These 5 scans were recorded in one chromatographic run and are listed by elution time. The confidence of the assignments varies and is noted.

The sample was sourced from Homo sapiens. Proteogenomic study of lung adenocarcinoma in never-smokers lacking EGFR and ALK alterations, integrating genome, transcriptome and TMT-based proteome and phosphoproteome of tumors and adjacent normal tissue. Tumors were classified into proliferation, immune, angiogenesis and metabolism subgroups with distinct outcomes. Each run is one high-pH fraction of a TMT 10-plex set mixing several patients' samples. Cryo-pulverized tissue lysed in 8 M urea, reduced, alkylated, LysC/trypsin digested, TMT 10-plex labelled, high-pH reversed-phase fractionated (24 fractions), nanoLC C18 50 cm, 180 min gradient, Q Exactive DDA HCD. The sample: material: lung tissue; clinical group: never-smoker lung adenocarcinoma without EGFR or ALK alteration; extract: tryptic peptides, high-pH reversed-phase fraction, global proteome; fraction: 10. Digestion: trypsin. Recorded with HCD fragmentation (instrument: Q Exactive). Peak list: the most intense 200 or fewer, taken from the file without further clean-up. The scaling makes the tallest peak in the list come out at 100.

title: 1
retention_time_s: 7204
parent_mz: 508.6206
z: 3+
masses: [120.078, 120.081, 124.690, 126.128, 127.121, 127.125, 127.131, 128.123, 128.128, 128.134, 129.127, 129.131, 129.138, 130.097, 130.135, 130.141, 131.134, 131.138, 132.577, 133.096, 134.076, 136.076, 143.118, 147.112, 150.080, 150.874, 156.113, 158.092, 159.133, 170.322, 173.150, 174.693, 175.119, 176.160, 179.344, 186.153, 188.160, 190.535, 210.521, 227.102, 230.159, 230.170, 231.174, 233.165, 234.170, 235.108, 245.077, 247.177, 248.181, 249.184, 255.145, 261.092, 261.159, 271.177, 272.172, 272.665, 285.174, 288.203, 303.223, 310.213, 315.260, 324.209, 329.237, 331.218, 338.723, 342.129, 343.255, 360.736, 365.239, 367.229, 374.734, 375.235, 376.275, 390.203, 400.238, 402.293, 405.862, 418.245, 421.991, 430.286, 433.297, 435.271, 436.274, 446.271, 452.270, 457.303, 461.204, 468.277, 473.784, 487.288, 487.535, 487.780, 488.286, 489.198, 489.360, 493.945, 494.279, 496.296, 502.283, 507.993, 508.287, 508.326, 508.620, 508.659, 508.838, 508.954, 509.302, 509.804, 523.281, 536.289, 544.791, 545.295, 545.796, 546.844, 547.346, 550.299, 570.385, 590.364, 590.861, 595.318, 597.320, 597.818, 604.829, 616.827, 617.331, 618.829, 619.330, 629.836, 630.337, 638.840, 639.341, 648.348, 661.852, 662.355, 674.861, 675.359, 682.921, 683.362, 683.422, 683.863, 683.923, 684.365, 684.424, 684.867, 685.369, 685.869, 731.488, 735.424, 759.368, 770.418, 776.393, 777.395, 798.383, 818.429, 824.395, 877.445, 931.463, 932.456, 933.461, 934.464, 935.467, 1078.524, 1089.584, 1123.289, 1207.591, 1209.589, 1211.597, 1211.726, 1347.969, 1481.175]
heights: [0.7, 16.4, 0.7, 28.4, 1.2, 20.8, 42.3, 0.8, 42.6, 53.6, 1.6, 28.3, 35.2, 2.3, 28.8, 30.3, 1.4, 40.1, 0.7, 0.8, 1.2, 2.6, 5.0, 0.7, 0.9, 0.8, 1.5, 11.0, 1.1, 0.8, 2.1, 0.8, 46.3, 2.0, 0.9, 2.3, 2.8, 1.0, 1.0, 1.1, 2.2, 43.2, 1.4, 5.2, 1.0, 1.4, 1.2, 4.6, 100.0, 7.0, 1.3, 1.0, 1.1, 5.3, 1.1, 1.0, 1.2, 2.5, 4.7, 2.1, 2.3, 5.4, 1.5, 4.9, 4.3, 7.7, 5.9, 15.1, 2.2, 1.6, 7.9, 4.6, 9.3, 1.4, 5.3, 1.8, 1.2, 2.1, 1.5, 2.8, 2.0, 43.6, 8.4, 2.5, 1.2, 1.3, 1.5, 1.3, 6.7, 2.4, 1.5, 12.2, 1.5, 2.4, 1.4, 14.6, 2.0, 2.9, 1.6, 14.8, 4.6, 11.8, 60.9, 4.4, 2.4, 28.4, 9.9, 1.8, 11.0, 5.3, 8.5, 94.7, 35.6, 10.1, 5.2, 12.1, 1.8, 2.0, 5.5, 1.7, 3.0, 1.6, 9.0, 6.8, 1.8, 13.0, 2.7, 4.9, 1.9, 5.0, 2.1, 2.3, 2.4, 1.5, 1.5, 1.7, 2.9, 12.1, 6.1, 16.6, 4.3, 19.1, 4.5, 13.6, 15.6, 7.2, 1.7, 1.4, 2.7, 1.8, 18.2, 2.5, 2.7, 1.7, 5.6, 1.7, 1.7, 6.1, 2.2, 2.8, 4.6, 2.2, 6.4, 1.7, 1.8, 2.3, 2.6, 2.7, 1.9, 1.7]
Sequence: not identified

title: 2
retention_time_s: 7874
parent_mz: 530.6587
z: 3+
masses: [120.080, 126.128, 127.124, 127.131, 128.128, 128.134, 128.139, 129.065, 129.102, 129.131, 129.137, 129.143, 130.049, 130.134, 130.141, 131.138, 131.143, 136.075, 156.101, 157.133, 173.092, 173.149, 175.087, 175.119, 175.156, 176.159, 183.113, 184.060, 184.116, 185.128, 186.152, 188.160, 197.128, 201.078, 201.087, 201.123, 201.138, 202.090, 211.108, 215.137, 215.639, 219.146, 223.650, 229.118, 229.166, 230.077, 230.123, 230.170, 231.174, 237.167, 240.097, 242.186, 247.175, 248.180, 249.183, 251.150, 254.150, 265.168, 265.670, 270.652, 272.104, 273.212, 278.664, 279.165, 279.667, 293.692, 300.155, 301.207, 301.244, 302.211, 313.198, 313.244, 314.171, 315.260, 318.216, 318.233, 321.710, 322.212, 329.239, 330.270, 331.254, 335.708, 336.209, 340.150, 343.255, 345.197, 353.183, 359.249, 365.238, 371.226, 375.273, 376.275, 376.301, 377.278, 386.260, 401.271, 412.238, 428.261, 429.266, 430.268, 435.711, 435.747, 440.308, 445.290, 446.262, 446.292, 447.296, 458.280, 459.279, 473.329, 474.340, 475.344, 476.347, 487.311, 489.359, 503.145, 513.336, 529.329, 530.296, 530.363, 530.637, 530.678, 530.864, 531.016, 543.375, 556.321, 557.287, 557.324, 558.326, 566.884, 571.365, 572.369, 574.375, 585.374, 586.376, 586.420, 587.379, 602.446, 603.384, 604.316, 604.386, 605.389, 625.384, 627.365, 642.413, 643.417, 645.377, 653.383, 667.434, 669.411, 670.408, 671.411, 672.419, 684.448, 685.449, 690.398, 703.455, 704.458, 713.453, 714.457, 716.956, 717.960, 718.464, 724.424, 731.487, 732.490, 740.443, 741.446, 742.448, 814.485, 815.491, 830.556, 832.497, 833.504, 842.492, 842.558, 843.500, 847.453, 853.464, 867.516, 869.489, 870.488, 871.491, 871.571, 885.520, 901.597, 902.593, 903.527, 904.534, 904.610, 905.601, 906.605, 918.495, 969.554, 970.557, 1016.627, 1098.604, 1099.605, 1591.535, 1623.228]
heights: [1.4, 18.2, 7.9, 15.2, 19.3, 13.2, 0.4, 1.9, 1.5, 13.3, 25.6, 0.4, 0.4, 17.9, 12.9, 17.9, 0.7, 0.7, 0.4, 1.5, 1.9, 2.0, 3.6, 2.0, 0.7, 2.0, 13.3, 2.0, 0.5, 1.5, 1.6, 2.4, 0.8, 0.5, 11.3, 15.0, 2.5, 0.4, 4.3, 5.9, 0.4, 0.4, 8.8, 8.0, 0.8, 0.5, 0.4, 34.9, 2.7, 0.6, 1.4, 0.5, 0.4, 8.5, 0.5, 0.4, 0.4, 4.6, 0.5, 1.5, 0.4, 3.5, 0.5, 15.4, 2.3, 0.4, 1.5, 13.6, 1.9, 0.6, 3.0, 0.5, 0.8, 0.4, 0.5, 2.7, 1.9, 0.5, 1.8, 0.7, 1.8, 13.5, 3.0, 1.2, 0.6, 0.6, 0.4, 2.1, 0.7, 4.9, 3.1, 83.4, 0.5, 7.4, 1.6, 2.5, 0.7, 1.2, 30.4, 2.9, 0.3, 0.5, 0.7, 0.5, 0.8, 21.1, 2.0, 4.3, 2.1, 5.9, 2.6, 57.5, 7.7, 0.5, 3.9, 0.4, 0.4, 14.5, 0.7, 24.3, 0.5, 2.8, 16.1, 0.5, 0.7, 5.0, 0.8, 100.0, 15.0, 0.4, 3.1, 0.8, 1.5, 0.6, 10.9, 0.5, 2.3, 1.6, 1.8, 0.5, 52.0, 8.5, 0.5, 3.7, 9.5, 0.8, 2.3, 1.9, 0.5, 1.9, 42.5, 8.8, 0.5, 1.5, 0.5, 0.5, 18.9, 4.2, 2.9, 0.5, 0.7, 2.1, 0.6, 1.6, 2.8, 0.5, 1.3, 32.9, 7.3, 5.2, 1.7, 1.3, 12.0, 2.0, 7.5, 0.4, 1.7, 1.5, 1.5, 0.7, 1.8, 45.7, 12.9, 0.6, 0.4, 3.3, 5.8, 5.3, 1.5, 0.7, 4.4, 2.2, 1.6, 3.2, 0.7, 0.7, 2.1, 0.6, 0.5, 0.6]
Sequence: no confident match

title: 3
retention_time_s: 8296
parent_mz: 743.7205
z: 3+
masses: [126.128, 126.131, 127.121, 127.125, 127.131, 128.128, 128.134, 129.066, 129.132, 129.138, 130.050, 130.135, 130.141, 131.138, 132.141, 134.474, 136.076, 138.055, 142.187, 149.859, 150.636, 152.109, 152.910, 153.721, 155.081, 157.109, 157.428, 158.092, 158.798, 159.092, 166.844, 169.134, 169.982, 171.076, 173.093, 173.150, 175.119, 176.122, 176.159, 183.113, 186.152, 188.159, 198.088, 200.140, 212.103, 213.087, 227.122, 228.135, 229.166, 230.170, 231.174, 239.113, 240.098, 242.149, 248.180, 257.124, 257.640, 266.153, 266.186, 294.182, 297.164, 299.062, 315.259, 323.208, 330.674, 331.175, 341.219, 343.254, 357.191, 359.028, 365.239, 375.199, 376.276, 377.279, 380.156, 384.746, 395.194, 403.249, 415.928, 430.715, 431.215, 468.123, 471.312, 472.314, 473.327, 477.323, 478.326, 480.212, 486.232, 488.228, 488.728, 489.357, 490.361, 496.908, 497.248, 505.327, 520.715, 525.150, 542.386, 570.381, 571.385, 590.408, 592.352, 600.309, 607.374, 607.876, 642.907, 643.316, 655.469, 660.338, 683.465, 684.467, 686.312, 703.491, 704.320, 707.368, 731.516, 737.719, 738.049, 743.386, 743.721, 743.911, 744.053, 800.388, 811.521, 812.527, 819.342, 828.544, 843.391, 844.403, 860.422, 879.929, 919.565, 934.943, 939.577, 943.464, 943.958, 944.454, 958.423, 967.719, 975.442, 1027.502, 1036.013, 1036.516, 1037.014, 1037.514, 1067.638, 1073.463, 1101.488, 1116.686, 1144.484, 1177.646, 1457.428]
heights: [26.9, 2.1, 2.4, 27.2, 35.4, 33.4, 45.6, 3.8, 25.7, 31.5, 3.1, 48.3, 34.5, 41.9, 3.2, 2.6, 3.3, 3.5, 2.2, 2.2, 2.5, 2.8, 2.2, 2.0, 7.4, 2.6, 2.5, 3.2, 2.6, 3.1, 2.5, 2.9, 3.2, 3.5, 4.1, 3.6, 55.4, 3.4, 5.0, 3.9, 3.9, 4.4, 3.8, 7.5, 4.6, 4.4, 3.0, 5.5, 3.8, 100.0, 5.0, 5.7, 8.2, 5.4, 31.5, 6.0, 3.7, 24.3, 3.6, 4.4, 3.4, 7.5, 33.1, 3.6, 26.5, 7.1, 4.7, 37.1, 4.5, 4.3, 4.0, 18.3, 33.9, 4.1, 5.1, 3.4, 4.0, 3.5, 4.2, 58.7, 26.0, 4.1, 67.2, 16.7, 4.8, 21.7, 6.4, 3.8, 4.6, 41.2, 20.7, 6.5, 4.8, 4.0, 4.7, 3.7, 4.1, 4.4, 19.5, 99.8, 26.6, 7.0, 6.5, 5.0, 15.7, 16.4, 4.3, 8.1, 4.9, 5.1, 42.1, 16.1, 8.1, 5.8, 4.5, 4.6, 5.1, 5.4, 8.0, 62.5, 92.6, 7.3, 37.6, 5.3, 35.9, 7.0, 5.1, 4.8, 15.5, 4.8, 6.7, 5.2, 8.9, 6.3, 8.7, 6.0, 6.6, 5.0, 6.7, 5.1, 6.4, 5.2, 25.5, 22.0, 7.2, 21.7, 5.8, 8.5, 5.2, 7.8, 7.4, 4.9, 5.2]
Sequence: no confident match

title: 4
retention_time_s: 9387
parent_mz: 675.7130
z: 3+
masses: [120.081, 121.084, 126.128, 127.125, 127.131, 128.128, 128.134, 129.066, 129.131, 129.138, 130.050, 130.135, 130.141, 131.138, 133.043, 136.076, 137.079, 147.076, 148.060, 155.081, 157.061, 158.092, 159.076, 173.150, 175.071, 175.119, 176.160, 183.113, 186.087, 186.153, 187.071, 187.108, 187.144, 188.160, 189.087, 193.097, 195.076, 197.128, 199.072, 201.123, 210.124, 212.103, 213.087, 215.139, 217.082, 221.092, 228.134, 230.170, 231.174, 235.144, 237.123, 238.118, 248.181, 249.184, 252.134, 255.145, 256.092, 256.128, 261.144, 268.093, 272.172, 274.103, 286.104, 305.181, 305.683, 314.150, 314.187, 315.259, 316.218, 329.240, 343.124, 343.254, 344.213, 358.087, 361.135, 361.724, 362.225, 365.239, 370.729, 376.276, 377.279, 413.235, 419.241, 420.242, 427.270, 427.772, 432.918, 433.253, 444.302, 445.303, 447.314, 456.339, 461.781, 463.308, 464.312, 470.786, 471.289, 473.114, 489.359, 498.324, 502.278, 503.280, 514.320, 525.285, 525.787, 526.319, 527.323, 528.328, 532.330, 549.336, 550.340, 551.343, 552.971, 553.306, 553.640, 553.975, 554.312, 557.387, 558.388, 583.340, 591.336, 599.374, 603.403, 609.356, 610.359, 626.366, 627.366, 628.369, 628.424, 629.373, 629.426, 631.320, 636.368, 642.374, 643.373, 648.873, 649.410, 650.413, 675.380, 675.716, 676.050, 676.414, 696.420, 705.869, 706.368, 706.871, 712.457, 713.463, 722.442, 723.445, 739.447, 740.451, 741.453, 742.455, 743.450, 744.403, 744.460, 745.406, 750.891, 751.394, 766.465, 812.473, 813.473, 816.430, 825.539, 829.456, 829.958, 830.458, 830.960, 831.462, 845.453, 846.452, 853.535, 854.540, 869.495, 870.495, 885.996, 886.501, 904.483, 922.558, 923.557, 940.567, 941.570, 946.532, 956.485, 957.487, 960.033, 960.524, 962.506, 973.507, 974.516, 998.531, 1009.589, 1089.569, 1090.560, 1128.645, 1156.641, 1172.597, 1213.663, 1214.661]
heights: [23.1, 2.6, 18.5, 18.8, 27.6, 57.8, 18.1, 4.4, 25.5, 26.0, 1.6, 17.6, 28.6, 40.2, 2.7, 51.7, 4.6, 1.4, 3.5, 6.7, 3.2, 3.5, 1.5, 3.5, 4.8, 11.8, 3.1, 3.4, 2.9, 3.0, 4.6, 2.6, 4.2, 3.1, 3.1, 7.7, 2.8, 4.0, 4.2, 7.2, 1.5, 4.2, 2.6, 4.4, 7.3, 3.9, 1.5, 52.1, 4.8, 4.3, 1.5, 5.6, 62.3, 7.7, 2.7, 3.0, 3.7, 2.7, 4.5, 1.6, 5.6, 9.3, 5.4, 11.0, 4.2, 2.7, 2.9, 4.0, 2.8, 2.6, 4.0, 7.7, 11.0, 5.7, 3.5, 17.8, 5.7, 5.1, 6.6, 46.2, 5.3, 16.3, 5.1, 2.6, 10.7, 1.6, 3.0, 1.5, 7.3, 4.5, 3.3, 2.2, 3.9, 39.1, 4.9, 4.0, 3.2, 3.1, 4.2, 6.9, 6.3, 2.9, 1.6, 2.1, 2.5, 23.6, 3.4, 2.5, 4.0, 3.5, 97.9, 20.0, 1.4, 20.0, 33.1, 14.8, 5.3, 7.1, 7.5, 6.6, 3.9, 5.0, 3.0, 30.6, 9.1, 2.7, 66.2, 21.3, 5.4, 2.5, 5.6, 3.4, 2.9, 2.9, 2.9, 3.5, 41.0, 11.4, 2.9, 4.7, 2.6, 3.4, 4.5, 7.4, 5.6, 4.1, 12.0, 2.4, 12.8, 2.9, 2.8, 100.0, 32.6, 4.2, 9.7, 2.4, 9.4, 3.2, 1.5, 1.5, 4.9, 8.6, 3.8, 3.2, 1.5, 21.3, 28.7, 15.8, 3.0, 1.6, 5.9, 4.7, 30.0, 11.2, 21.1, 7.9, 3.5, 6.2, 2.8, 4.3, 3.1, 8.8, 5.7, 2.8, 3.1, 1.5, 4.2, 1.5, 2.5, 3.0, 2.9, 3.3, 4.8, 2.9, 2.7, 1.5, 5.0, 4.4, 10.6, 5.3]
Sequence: no peptide assigned

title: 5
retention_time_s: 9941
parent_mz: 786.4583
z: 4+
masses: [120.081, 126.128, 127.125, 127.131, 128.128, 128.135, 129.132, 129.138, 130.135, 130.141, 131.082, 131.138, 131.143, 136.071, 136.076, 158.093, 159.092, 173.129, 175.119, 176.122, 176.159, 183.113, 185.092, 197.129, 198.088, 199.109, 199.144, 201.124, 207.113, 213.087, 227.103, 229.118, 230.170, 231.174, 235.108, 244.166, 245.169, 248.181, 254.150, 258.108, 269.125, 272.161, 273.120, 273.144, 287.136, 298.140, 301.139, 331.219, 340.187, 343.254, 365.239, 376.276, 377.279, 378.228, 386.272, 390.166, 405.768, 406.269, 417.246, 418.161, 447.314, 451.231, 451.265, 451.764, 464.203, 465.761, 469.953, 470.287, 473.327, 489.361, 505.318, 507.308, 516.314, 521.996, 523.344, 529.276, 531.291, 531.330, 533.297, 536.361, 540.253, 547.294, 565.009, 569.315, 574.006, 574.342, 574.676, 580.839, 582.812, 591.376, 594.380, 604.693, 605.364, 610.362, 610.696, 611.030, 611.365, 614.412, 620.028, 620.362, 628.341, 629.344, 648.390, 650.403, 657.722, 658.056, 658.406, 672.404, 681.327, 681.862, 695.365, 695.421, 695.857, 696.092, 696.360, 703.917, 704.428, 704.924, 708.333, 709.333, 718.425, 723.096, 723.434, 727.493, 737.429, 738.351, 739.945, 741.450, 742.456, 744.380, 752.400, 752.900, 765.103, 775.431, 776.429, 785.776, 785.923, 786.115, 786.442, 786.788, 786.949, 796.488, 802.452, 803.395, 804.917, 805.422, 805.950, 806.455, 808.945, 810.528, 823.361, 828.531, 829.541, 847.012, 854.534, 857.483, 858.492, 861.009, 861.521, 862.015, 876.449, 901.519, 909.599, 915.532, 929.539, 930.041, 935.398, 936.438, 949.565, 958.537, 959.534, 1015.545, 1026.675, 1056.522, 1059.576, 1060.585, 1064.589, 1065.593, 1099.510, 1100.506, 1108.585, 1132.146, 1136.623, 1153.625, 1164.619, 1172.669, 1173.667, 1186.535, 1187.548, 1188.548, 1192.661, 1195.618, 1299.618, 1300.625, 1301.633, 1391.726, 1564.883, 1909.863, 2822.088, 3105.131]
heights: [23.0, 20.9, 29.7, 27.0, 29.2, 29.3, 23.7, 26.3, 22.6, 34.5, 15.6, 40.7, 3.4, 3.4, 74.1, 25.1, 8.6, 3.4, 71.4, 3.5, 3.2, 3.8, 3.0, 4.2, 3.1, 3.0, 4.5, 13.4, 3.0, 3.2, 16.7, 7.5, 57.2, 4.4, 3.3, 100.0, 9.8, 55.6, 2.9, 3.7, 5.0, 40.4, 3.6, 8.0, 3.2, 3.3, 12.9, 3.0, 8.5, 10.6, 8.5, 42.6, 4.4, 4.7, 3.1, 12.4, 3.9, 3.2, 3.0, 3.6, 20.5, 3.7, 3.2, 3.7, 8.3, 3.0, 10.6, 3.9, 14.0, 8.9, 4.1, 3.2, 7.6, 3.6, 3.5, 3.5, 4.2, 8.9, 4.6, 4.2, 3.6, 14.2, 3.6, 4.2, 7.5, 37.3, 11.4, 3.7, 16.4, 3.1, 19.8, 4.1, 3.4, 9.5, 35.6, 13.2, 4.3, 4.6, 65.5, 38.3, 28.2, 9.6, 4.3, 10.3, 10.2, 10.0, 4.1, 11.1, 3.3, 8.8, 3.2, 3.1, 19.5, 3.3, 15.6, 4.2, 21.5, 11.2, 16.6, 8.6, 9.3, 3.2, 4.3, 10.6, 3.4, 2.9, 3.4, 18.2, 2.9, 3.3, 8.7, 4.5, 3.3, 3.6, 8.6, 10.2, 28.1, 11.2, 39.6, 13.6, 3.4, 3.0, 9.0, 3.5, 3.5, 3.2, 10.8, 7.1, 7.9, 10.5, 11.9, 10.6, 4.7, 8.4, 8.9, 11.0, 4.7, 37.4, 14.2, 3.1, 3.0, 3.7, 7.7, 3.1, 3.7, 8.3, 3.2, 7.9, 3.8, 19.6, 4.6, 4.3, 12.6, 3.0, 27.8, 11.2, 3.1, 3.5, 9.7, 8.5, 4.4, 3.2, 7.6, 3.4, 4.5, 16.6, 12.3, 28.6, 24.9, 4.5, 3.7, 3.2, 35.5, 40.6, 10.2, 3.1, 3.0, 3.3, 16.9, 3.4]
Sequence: unidentified